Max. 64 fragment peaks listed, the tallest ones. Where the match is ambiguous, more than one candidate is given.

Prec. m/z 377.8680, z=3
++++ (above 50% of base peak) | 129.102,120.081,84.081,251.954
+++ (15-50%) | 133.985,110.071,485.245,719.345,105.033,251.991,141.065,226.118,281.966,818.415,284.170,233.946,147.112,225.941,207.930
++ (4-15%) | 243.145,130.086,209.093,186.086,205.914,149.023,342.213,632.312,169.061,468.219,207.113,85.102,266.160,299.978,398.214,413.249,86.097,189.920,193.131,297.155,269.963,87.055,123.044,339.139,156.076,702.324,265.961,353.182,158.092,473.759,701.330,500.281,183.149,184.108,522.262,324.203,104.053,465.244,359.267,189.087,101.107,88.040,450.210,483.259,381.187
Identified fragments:
- 147.11: y1 +K
- 284.17: y2 +H
- 398.21: y3 +N
- 485.25: y4 +S
- 632.31: y5 +F
- 719.35: y6 +S
- 818.42: y7 +V
- 473.76: y8^2+ +K
- 186.09: b2 +AN
- 413.25: b4 +KV
- 500.28: b5 +S
- 129.10: y1-18
- 130.09: y1-17
- 266.16: y2-18
- 381.19: y3-17
- 468.22: y4-17
- 701.33: y6-18
- 702.32: y6-17
- 465.24: y8-17^2+
- 522.26: y9-17^2+
- 169.06: b2-17
- 297.16: b3-17
- 483.26: b5-17
- 158.09: a2
- 339.14: SNH internal
- 342.21: NKV internal
- 84.08: imm. K-17
- 87.06: imm. N
- 101.11: imm. K
- 110.07: imm. H
- 120.08: imm. F
ID: ANKVSFSNHK (confidence 0.99)
Precursor mass error: -1.0 ppm
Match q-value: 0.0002
Precursor neutral mass: 1130.582 Da
Residues the ladder does not order: A1-N2

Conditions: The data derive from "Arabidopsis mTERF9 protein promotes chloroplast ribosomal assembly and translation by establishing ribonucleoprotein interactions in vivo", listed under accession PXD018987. Organism: Arabidopsis thaliana. Proteins were digested with trypsin. The measurements were made on Q Exactive.